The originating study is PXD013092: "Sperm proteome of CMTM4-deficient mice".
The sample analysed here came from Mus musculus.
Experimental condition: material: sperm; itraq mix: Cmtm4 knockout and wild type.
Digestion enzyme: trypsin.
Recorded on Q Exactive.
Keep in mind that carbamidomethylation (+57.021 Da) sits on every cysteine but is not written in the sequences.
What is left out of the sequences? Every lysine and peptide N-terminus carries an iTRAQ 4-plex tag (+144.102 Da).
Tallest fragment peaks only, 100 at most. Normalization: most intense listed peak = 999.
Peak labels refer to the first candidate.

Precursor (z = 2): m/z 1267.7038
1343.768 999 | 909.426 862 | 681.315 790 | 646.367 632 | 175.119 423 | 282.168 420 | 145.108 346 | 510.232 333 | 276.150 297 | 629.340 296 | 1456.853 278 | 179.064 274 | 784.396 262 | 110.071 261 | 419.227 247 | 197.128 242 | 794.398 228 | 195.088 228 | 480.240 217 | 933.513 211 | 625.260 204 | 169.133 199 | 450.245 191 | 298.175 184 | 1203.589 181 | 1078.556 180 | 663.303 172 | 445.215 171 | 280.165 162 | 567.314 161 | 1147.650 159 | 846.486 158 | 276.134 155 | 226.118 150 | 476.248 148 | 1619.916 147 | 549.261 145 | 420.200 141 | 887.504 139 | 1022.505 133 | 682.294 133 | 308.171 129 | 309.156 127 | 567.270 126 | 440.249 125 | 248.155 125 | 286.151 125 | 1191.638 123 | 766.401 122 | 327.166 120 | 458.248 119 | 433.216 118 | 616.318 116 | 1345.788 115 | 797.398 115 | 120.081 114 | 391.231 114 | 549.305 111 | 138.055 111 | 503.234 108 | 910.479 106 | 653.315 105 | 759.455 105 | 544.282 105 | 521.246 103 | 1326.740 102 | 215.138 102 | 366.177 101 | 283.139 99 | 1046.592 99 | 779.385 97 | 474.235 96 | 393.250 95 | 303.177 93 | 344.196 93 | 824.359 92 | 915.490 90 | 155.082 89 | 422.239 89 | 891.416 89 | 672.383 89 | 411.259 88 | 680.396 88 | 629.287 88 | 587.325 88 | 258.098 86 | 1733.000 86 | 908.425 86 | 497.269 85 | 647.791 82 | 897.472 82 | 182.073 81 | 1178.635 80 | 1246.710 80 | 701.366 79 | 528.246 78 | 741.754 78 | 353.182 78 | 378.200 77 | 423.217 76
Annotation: 1343.768 (y12), 646.367 (y5), 175.119 (y1), 282.168 (b1), 145.108 (tag ion), 629.340 (y5-NH3), 1456.853 (y13), 784.396 (b6-H2O), 110.071 (Imm-H), 419.227 (b2), 933.513 (y8), 450.245 (y3), 298.175 (int PVT), 1078.556 (b8), 280.165 (int PVT-H2O), 1147.650 (y10), 846.486 (y7), 476.248 (b3), 1619.916 (y14), 420.200 (int HGPQ), 309.156 (int PQT-H2O), 440.249 (int PQTL), 286.151 (y2-NH3), 1191.638 (b9), 327.166 (int PQT), 433.216 (y3-NH3), 120.081 (Imm-F), 391.231 (a2), 759.455 (y6), 1326.740 (y12-NH3), 283.139 (int GPQ), 1046.592 (y9), 303.177 (y2), 344.196 (int PVF), 915.490 (b7), 672.383 (y12++), 411.259 (int LPVT), 1733.000 (y15), 1246.710 (y11), 701.366 (b5), 378.200 (int TLY)
Candidate: HHGPQTLYLPVTLSSIPVFQR (99%)
Modified residues: only the fixed ones
Formula: C115[13C]3H184N31[15N]O30
Precursor error: +0.1 ppm
Explained intensity: 47%
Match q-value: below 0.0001
Species: Mus musculus